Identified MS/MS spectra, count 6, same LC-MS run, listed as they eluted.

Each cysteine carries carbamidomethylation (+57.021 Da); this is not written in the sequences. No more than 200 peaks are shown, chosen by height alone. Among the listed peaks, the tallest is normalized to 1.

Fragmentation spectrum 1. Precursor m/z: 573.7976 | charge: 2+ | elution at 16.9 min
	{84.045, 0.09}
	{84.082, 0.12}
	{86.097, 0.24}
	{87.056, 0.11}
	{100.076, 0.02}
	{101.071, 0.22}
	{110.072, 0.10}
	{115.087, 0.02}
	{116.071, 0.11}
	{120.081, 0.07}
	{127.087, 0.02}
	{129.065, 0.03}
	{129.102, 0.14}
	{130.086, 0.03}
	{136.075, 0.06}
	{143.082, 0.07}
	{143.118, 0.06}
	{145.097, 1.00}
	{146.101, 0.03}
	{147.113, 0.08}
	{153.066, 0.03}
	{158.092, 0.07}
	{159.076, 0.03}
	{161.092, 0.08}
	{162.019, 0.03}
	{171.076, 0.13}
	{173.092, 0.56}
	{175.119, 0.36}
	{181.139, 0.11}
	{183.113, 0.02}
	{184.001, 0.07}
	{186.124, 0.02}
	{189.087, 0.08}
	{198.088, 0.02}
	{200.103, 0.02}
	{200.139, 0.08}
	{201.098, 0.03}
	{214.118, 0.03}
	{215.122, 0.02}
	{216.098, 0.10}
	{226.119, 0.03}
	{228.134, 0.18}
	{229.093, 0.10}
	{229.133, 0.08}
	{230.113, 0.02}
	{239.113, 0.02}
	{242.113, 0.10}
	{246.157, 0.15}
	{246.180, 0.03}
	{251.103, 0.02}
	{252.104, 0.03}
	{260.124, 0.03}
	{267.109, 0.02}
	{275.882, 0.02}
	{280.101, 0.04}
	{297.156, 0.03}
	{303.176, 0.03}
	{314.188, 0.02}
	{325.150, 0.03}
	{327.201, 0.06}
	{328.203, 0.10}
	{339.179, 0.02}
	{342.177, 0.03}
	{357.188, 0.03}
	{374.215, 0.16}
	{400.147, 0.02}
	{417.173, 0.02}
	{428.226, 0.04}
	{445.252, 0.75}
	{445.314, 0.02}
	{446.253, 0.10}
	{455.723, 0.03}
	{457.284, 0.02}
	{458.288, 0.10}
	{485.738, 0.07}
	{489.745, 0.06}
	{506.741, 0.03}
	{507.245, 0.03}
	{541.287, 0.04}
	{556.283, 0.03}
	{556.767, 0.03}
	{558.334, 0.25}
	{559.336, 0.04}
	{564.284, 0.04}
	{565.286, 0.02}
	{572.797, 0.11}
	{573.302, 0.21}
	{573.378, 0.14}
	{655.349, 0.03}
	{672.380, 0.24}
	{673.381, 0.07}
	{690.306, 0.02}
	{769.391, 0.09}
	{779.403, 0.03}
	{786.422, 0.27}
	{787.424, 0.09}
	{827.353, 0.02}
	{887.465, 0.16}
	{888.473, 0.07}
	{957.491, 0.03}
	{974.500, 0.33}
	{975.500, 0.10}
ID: TASTNNIAQAR
Estimated confidence: almost certain
Lower-ranked matches: none close
Theoretical neutral mass: 1145.5789 Da
Cleavages seen: 9 of 10
Measured neutral mass: 1145.581 Da
Annotated peaks: y1 +R (175.119); y2 +A (246.157); y3 +Q (374.215); y4 +A (445.252); y5 +I (558.334); y6 +N (672.380); y7 +N (786.422); y8 +T (887.465); y9 +S (974.500); b2 +TA (173.092); b3 +S (260.124); y1-NH3 (158.092); y3-NH3 (357.188); y4-NH3 (428.226); y6-NH3 (655.349); y7-NH3 (769.391); b3-H2O (242.113); a2 (145.097); internal AS (159.076); internal ST-CO (161.092); internal ST-H2O (171.076); internal ST (189.087); internal TN-H2O (198.088); internal AQ (200.103); internal NI-CO (200.139); internal NN-CO (201.098); internal TN (216.098); internal NI (228.134); internal NN (229.093); internal NNI (342.177); internal STNN (417.173); imm(Q-NH3) (84.045); imm(L/I) (86.097); imm(N) (87.056); imm(Q) (101.071); a2 iso1 (146.101); y4 iso1 (446.253); y5 iso1 (559.336); y6 iso1 (673.381); y7 iso1 (787.424); y8 iso1 (888.473); y9 iso1 (975.500)

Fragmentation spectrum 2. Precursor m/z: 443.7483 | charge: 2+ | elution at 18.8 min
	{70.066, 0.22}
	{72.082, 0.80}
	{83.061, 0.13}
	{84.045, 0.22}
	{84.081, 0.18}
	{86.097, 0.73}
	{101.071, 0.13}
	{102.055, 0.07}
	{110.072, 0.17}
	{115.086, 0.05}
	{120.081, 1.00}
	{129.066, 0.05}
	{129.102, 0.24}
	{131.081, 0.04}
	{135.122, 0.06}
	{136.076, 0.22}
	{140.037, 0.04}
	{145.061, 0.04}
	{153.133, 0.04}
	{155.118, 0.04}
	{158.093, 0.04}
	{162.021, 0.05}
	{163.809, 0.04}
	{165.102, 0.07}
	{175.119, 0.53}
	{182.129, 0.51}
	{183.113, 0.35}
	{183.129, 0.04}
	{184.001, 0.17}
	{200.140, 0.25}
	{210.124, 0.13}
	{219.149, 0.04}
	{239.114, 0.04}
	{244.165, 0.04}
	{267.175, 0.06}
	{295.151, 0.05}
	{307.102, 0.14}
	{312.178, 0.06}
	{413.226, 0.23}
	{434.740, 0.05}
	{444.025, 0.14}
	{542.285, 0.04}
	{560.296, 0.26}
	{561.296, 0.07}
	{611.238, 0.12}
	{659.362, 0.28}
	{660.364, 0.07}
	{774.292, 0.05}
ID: QVVFTHR
Estimated confidence: almost certain
Lower-ranked matches: none close
Theoretical neutral mass: 885.4821 Da
Cleavages seen: 5 of 6
Measured neutral mass: 885.482 Da
Annotated peaks: y1 +R (175.119); y2 +H (312.178); y3 +T (413.226); y4 +F (560.296); y5 +V (659.362); y1-NH3 (158.093); y2-NH3 (295.151); y4-H2O (542.285); b2-H2O (210.124); a1 (101.071); a2 (200.140); precursor-H2O^2+ (434.740); internal TH (239.114); imm(V) (72.082); imm(Q-NH3) (84.045); imm(H) (110.072); imm(F) (120.081); y4 iso1 (561.296); y5 iso1 (660.364)

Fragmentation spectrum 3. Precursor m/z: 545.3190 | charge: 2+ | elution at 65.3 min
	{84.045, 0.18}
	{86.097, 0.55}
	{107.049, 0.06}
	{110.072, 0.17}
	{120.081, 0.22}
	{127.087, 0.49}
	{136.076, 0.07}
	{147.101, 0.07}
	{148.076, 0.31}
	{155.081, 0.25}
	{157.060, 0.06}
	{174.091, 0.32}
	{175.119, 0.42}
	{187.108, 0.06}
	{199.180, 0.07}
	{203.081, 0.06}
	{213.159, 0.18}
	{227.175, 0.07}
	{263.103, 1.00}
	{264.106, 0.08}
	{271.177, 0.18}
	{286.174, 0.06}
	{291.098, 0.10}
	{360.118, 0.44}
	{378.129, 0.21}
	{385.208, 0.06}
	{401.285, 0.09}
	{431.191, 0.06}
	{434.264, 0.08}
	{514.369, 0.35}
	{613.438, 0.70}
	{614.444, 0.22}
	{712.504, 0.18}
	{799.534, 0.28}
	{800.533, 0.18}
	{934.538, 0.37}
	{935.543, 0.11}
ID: FDLALELLR
Estimated confidence: highly likely
Lower-ranked matches: none close
Theoretical neutral mass: 1088.6230 Da
Cleavages seen: 3 of 8
Measured neutral mass: 1088.623 Da
Annotated peaks: y1 +R (175.119); y3 +LL (401.285); b2 +FD (263.103); y2-NH3 (271.177); imm(E-H2O) (84.045); imm(L/I) (86.097); imm(F) (120.081); b2 iso1 (264.106)

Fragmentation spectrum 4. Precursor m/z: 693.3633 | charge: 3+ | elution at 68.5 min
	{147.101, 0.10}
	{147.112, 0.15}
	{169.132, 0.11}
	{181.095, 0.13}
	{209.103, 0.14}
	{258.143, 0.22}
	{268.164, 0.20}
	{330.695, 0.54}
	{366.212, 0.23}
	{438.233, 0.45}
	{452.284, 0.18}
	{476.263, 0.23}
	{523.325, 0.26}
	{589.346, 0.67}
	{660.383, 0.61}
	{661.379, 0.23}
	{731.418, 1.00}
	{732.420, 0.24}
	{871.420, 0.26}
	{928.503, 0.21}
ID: HAPGLIAALAYETANFYQK
Estimated confidence: highly likely
Lower-ranked matches: none close
Theoretical neutral mass: 2077.0633 Da
Cleavages seen: 8 of 18
Measured neutral mass: 2077.068 Da
Annotated peaks: y1 +K (147.112); y3 +YQ (438.233); y7 (871.420); b2 +HA (209.103); b5 +PGL (476.263); b6 +I (589.346); b7 +A (660.383); b7^2+ (330.695); b8 +A (731.418); b8^2+ (366.212); y2-NH3 (258.143); internal PGL (268.164); internal PGLIA (452.284); internal PGLIAA (523.325); b8 iso1 (732.420)

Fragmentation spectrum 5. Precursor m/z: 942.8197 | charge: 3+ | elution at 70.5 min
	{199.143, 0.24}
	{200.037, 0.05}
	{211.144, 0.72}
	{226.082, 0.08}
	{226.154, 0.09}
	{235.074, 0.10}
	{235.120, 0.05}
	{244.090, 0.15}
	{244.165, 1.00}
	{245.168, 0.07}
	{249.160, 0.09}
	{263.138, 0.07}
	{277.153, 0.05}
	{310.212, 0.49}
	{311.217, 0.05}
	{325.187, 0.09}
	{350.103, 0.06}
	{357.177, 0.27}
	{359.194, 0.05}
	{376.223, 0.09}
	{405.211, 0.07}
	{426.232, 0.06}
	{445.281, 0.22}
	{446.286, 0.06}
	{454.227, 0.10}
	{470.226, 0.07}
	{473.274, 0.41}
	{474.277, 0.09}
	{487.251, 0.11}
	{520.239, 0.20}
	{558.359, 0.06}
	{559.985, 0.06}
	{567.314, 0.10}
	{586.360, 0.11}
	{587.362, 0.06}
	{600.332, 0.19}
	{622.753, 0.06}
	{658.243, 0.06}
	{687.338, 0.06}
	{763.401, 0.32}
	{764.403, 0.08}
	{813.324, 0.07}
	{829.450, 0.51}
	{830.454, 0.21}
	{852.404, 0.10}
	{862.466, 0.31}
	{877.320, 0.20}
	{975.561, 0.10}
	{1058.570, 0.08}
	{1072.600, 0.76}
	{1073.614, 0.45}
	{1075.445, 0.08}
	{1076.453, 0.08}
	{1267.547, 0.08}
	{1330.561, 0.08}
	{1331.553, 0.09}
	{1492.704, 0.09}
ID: VVSM[Oxidation]DENFHPLNELIPLVYIQDPK
Estimated confidence: highly likely
Lower-ranked matches: none close
Theoretical neutral mass: 2825.4310 Da
Cleavages seen: 10 of 23
Measured neutral mass: 2825.437 Da
Annotated peaks: y2 +PK (244.165); y3 +D (359.194); y4 +Q (487.251); y5 +I (600.332); y6 +Y (763.401); y7 +V (862.466); y8 +L (975.561); y9 +P (1072.600); b2 +VV (199.143); b9 (1075.445); y2-H2O (226.154); y4-NH3 (470.226); y4-H2O^2+ (235.120); internal PLV (310.212); internal PLN (325.187); internal SM[Oxidation]D (350.103); internal LNE (357.177); internal LVY (376.223); internal YIQ (405.211); internal PLNE (454.227); internal PLVY (473.274); internal YIQD (520.239); internal PLNEL (567.314); internal PLVYI (586.360); y2 iso1 (245.168); internal PLV iso1 (311.217); internal PLVY iso1 (474.277); internal PLVYI iso1 (587.362); y6 iso1 (764.403); b9 iso1 (1076.453)

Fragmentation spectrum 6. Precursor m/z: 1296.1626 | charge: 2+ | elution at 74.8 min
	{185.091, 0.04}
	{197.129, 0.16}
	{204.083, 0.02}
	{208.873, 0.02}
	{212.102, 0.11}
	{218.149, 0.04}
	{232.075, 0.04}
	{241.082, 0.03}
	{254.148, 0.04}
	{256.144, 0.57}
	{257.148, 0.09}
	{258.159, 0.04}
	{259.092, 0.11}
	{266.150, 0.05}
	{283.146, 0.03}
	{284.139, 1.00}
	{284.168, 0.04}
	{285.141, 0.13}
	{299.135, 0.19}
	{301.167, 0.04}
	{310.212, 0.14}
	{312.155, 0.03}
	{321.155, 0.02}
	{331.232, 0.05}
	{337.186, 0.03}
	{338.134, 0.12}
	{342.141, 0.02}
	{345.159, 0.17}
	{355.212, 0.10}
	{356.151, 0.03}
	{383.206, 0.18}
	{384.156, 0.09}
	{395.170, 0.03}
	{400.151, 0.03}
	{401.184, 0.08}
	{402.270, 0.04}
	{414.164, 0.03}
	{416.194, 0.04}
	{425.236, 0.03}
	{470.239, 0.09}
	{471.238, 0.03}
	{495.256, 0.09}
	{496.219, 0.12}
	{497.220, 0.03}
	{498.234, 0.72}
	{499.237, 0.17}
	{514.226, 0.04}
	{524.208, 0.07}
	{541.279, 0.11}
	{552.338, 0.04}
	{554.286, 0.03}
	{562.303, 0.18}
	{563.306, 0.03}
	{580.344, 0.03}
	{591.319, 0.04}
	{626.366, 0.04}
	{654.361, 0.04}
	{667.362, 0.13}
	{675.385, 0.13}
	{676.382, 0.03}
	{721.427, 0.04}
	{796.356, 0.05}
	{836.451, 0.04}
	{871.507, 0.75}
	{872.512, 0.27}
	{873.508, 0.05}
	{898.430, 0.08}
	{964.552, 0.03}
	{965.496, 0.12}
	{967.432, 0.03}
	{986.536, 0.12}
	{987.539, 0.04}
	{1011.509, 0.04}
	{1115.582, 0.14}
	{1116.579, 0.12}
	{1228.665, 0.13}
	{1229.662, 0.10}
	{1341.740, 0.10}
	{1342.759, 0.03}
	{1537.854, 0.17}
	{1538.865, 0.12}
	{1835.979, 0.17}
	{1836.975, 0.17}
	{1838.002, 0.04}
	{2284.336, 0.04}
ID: EEPWVDPNSPVLLEDPVLCALAK
Estimated confidence: almost certain
Lower-ranked matches: none close
Theoretical neutral mass: 2590.2989 Da
Cleavages seen: 15 of 22
Measured neutral mass: 2590.311 Da
Annotated peaks: y2 +AK (218.149); y3 +L (331.232); y4 +A (402.270); y5 +C (562.303); y6 +L (675.385); y8 +PV (871.507); y9 +D (986.536); y10 +E (1115.582); y11 +L (1228.665); y12 +L (1341.740); y14 +PV (1537.854); y17 +PNS (1835.979); b2 +EE (259.092); b3 +P (356.151); b8 (967.432); b2-H2O (241.082); b3-H2O (338.134); b4-H2O (524.208); internal PNS (299.135); internal PVL (310.212); internal VDP (312.155); internal LCA (345.159); internal PWV (383.206); internal WVD (401.184); internal DPNS (414.164); internal CALA (416.194); internal DPVL (425.236); internal PVLC (470.239); internal PNSPV (495.256); internal PWVD (498.234); internal PVLCA (541.279); internal PVLLE (552.338); internal PVLCAL (654.361); internal PVLLED (667.362); internal PWVD iso1 (499.237); y5 iso1 (563.306); y6 iso1 (676.382); y8 iso1 (872.512); y8 iso2 (873.508); y9 iso1 (987.539); y10 iso1 (1116.579); y11 iso1 (1229.662); y14 iso1 (1538.865); y17 iso1 (1836.975)

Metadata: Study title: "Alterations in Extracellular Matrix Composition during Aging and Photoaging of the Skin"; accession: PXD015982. Taxonomy: Homo sapiens. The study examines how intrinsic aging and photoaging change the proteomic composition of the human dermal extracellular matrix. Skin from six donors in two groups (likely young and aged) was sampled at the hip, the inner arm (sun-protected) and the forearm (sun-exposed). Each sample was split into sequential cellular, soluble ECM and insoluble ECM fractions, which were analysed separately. Sample conditions: material: skin, hip; extract: cellular fraction (NaCl/CHAPS). Digestion of the proteins employed trypsin. The spectra were recorded on LTQ Orbitrap Velos.